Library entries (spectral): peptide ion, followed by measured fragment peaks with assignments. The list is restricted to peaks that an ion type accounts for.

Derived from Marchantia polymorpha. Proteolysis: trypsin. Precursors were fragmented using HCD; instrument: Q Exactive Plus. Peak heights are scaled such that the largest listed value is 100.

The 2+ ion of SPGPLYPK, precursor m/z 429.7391
129.102 75 y1-H2O
136.075 16 Y immonium
147.112 36 y1
157.097 85 a2
185.091 34 b2
244.165 79 y2
268.165 15 internal-GPL
309.185 25 y5(2+)
386.222 100 y7(2+)
407.227 17 y3
528.278 15 internal-PGPLY
617.365 26 y5
674.385 69 y6
Estimated probability: 0.99